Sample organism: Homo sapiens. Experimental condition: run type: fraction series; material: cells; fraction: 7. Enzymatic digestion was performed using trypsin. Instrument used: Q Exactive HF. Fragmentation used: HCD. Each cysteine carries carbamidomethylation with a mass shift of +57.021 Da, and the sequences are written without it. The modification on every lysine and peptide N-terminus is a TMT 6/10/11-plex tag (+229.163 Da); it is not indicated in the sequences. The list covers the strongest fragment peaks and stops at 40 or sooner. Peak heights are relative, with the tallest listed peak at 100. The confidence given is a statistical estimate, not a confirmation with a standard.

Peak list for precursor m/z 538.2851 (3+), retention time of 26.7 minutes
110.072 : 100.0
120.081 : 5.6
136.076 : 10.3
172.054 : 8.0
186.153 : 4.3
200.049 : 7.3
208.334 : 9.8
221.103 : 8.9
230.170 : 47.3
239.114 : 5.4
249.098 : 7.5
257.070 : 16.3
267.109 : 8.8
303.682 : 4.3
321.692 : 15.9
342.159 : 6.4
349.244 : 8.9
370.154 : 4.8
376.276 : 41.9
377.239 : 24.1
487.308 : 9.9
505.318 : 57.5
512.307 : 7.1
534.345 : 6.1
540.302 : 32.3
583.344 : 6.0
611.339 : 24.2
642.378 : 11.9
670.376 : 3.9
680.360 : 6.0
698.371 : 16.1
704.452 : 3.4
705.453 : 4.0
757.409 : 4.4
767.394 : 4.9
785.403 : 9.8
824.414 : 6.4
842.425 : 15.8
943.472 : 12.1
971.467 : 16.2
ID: FYASSGEHEK
Confidence: very high
Calculated monoisotopic mass: 1611.8299 Da
From protein: Myoferlin (MYOF, Q9NZM1)
Identified fragments: 110.072: Imm-H | 120.081: Imm-F | 136.076: Imm-Y | 230.170: tag ion | 239.114: int. EH-CO | 249.098: int. EH-H2O | 267.109: int. EH | 321.692: y3++ | 349.244: a1 | 376.276: y1 | 377.239: b1 | 487.308: y2-H2O | 505.318: y2 | 512.307: a2 | 540.302: b2 | 583.344: a3 | 611.339: b3 | 642.378: y3 | 670.376: a4 | 680.360: b4-H2O | 698.371: b4 | 757.409: a5 | 767.394: b5-H2O | 785.403: b5 | 824.414: b6-H2O | 842.425: b6 | 943.472: a7 | 971.467: b7